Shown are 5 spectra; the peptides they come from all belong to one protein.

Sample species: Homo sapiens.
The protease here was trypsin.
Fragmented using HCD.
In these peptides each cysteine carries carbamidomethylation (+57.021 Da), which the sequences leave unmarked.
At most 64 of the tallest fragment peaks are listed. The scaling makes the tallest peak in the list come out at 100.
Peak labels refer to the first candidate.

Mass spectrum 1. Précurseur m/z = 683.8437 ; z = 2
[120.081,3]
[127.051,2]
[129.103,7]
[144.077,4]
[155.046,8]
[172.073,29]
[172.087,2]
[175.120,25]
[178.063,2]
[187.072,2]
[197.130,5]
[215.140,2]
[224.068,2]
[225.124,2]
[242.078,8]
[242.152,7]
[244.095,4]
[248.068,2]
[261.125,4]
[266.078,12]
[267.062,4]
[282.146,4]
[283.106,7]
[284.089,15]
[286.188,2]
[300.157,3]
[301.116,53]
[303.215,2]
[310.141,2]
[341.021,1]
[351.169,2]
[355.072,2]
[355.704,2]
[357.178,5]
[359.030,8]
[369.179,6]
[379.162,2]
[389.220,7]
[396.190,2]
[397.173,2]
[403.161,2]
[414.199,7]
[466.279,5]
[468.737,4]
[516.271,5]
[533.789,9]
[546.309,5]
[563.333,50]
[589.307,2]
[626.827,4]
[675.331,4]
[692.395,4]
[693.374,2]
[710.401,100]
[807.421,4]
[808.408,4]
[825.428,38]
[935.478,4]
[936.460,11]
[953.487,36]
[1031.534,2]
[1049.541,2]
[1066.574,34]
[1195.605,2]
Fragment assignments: 175.12: y1, 303.22: y2, 466.28: y3, 563.33: y4, 710.40: y5, 355.70: y5(2+), 825.43: y6, 953.49: y7, 1066.57: y8, 533.79: y8(2+), 1195.61: y9, 626.83: y10(2+), 172.07: b2, 301.12: b3, 414.20: b4, 286.19: y2-NH3, 546.31: y4-NH3, 693.37: y5-NH3, 807.42: y6-H2O, 808.41: y6-NH3, 935.48: y7-H2O, 936.46: y7-NH3, 468.74: y7-NH3(2+), 1049.54: y8-NH3, 589.31: y9-H2O(2+), 155.05: b2-NH3, 283.11: b3-H2O, 284.09: b3-NH3, 396.19: b4-H2O, 397.17: b4-NH3, 144.08: a2, 675.33: precursor-NH3(2+), 187.07: GE internal, 242.15: LQ internal, 244.10: QD internal, 261.13: PY internal, 282.15: GEL-H2O internal, 300.16: GEL internal, 357.18: LQD internal, 389.22: PYK internal, 120.08: immonium F
Shortlist: {"NGELQDFPYKR": 0.99}

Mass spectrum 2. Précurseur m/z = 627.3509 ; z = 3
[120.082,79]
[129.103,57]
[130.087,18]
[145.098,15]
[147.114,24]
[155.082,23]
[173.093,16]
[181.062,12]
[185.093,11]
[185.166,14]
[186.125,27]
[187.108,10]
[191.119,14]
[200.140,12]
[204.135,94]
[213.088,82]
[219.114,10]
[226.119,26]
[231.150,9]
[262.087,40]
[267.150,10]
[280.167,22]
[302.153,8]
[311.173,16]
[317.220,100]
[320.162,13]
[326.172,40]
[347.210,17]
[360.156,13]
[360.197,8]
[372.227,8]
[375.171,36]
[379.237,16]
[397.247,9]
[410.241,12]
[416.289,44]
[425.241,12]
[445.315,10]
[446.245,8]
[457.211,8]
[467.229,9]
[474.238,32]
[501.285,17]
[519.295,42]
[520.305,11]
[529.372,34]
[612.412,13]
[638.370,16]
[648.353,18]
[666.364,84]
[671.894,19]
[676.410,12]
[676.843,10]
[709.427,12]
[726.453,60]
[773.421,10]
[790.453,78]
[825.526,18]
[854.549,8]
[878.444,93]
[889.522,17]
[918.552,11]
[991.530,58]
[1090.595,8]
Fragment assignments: 147.11: y1, 204.14: y2, 317.22: y3, 416.29: y4, 529.37: y5, 676.41: y6, 790.45: y7, 889.52: y8, 200.14: b2, 372.23: b4, 519.30: b5, 666.36: b6, 878.44: b8, 991.53: b9, 1090.60: b10, 129.10: y1-H2O, 130.09: y1-NH3, 186.13: y2-H2O, 187.11: y2-NH3, 612.41: y6-CH4SO, 726.45: y7-CH4SO, 773.42: y7-NH3, 825.53: y8-CH4SO, 501.29: b5-H2O, 648.35: b6-H2O, 638.37: a6, 145.10: AT-CO internal, 155.08: AT-H2O internal, 173.09: AT internal, 185.09: PD-CO internal, 191.12: AF-CO internal, 213.09: PD internal, 219.11: AF internal, 262.09: NM[+15.9949] internal, 302.15: TAF-H2O internal, 320.16: TAF internal, 326.17: PDL internal, 360.16: FPD internal, 360.20: M[+15.9949]LV internal, 375.17: NM[+15.9949]L internal, 425.24: PDLV internal, 467.23: TAFF internal, 474.24: LVNM[+15.9949] internal, 120.08: immonium F
Shortlist: {"KATAFFPDLVNM[+15.9949]LVLGK": 0.99}

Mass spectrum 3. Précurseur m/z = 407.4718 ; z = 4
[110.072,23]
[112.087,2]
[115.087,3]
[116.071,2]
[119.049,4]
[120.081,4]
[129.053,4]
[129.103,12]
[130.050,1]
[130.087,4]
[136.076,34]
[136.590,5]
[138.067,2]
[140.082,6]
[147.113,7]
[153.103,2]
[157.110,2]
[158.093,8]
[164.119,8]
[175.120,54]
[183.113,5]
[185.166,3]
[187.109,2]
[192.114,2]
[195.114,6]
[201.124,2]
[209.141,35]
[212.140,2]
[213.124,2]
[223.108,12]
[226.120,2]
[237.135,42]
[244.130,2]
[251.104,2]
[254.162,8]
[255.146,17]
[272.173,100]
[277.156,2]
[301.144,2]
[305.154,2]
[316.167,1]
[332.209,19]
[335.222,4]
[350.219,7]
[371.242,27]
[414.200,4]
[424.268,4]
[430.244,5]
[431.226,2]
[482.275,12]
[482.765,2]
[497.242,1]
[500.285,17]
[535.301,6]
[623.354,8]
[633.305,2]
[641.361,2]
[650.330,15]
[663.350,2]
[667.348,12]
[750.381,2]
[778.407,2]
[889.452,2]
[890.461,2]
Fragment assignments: 175.12: y1, 272.17: y2, 136.59: y2(2+), 371.24: y3, 500.29: y4, 663.35: y5, 750.38: y6, 237.14: b2, 350.22: b3, 535.30: b5, 650.33: b6, 482.77: b9(2+), 157.11: y1-H2O, 158.09: y1-NH3, 254.16: y2-H2O, 255.15: y2-NH3, 482.28: y4-H2O, 332.21: b3-H2O, 633.31: b6-NH3, 430.24: b8-H2O(2+), 209.14: a2, 187.11: VS internal, 223.11: SY-CO internal, 244.13: DK internal, 251.10: SY internal, 414.20: LGQD internal, 110.07: immonium H, 112.09: immonium R-NH3, 136.08: immonium Y
Shortlist: {"HVLGQDKVSYEVPR": 0.99}

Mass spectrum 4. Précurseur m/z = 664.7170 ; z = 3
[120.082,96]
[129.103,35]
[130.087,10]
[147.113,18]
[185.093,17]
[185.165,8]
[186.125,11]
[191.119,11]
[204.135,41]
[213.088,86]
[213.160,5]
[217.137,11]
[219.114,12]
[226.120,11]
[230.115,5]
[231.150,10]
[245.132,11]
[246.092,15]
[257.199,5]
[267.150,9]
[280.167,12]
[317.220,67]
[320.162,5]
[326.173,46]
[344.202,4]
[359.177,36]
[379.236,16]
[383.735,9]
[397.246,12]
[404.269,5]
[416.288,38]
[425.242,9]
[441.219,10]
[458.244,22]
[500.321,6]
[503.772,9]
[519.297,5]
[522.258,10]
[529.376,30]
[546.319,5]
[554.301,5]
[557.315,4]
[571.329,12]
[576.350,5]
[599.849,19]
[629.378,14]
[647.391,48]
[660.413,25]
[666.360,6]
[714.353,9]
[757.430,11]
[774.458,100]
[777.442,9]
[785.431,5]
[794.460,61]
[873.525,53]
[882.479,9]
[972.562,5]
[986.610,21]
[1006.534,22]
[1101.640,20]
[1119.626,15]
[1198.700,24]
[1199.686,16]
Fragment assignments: 147.11: y1, 204.14: y2, 317.22: y3, 416.29: y4, 529.38: y5, 660.41: y6, 774.46: y7, 873.53: y8, 986.61: y9, 1101.64: y10, 1198.70: y11, 599.85: y11(2+), 257.20: b2, 129.10: b2(2+), 500.32: b5, 647.39: b6, 794.46: b7, 1006.53: b9, 503.77: b9(2+), 1119.63: b10, 130.09: y1-NH3, 186.13: y2-H2O, 757.43: y7-NH3, 629.38: b6-H2O, 185.09: PD-CO internal, 185.17: LV-CO internal, 191.12: AF-CO internal, 213.09: PD internal, 213.16: LV internal, 217.14: ML-CO internal, 219.11: AF internal, 245.13: ML internal, 246.09: NM internal, 320.16: TAF internal, 326.17: PDL internal, 344.20: MLV internal, 359.18: NML internal, 425.24: PDLV internal, 458.24: LVNM internal, 120.08: immonium F
Shortlist: {"KKATAFFPDLVNMLVLGK": 0.99}

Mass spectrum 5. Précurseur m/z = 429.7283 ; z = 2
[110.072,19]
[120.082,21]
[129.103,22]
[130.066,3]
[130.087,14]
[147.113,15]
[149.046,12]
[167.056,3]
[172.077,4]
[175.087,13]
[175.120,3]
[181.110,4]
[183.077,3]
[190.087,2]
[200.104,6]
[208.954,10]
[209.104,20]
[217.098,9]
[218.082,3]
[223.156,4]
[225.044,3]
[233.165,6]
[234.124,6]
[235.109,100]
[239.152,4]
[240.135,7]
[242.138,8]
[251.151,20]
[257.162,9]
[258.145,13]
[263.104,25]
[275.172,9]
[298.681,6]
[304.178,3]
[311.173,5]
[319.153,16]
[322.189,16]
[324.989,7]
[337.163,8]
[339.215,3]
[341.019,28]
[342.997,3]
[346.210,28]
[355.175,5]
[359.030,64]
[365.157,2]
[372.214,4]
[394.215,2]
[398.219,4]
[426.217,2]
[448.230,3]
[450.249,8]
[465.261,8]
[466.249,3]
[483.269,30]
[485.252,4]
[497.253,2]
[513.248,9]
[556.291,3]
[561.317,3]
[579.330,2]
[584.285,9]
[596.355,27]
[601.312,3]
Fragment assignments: 147.11: y1, 275.17: y2, 346.21: y3, 483.27: y4, 242.14: y4(2+), 596.36: y5, 298.68: y5(2+), 372.21: y6(2+), 263.10: b2, 513.25: b4, 584.29: b5, 129.10: y1-H2O, 130.09: y1-NH3, 257.16: y2-H2O, 258.15: y2-NH3, 465.26: y4-H2O, 579.33: y5-NH3, 235.11: a2, 485.25: a4, 556.29: a5, 181.11: HA-CO internal, 200.10: AQ internal, 209.10: HA internal, 223.16: LH-CO internal, 251.15: LH internal, 322.19: LHA internal, 337.16: HAQ internal, 398.22: FLH internal, 450.25: LHAQ internal, 110.07: immonium H, 120.08: immonium F
Shortlist: {"DFLHAQK": 0.99}

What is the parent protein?
Protein-arginine deiminase type-3 (PADI3, Q9ULW8).

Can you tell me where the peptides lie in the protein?
HVLGQDKVSYEVPR (228-241), NGELQDFPYKR (373-383), DFLHAQK (448-454), KKATAFFPDLVNMLVLGK (578-595), KATAFFPDLVNMLVLGK (579-595).

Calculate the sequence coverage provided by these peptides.
8% (50 of 664 residues).